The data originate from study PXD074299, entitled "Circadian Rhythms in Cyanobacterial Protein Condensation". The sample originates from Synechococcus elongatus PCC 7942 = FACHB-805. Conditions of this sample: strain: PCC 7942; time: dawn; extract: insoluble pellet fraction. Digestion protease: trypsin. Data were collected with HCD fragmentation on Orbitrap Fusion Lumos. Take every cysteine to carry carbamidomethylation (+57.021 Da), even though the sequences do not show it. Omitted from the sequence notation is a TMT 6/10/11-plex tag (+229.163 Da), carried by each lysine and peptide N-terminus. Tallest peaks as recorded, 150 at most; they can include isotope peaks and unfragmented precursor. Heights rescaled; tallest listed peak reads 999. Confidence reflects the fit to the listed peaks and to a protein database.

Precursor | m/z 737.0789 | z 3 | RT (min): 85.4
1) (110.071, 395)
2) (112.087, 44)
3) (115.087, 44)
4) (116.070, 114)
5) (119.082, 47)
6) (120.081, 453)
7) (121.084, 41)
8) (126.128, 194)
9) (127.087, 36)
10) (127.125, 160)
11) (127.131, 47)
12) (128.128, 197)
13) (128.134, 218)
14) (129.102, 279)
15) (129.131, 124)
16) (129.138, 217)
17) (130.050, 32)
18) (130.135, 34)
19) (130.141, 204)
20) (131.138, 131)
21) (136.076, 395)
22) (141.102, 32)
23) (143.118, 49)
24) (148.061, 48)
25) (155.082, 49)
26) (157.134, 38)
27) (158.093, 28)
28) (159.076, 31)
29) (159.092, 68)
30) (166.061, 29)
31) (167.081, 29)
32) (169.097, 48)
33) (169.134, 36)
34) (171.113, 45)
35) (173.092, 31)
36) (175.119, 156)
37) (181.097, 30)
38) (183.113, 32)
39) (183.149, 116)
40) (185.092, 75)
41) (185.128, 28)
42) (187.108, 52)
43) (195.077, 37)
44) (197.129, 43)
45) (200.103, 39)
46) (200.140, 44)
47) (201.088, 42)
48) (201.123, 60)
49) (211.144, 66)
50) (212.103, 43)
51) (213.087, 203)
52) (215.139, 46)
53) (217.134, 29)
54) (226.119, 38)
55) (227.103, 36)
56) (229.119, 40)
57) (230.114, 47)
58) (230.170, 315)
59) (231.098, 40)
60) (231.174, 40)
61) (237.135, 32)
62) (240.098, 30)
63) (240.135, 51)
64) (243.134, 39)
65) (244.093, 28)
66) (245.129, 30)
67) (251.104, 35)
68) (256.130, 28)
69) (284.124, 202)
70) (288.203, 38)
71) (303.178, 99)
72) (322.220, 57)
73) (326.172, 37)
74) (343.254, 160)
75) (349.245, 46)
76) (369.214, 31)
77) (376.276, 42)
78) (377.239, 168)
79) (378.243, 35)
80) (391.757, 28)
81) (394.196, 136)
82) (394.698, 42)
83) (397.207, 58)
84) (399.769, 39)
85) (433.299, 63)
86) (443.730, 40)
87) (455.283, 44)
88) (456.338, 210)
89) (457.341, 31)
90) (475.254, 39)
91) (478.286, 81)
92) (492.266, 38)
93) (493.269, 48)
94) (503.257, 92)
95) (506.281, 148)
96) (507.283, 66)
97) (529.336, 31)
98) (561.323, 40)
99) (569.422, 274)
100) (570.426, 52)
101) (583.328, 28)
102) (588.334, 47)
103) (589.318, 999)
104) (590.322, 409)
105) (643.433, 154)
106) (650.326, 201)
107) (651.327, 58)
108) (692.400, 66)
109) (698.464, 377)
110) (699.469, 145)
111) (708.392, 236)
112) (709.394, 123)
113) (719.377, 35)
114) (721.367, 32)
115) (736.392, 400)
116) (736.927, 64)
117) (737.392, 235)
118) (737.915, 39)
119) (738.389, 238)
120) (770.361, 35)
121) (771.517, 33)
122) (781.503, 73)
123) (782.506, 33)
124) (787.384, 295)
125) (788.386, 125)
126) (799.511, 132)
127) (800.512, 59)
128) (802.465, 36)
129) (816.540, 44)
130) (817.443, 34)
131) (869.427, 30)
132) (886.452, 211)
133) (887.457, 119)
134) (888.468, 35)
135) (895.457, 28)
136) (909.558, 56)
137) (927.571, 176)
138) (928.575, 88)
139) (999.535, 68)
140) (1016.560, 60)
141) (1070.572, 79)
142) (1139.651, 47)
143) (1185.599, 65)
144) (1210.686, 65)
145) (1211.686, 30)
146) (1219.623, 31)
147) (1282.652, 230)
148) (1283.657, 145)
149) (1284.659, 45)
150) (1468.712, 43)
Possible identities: {"LLLETQPDAIVHFAEQR": 0.99}
Chemical formula: C97[13C]4H162N25[15N]O29
Precursor mass error: +2.0 ppm
Explained intensity: 55%
Bonds covered: 15 of 16
Species: Synechococcus elongatus
Measured neutral mass: 2208.215 Da
Peptide ends: one end was not made by the enzyme
Order taken from the database: A14-E15
Marked peaks:
175.119,y1
303.178,y2
503.257,y4
650.326,y5
787.384,y6
394.196,y6 2+
886.452,y7
443.730,y7 2+
999.535,y8
1070.572,y9
1185.599,y10
1282.652,y11
343.254,b1
456.338,b2
569.422,b3
698.464,b4
799.511,b5
927.571,b6
1139.651,b8
1210.686,b9
158.093,y1-NH3
770.361,y6-NH3
869.427,y7-NH3
781.503,b5-H2O
909.558,b6-H2O
771.517,a5
157.134,internal AI-CO
173.092,internal AE-CO
185.092,internal PD-CO
185.128,internal AI
201.088,internal AE
212.103,internal TQ-H2O
213.087,internal PD
215.139,internal LE-CO
226.119,internal QP
230.114,internal TQ
231.098,internal ET
237.135,internal VH
243.134,internal LE
284.124,internal PDA
397.207,internal PDAI
110.071,imm. H
112.087,imm. R-NH3
120.081,imm. F
230.170,whole tag
126.128,tag reporter
127.125,tag reporter
127.131,tag reporter
128.128,tag reporter
128.134,tag reporter
129.131,tag reporter
129.138,tag reporter
130.135,tag reporter
130.141,tag reporter
131.138,tag reporter
121.084,imm. F M+1
231.174,whole tag M+1
394.698,y6 2+ M+1
457.341,b2 M+1
570.426,b3 M+1
651.327,y5 M+1
699.469,b4 M+1
782.506,b5-H2O M+1
788.386,y6 M+1
800.512,b5 M+1
887.457,y7 M+1
888.468,y7 M+2
928.575,b6 M+1
1211.686,b9 M+1
1283.657,y11 M+1
1284.659,y11 M+2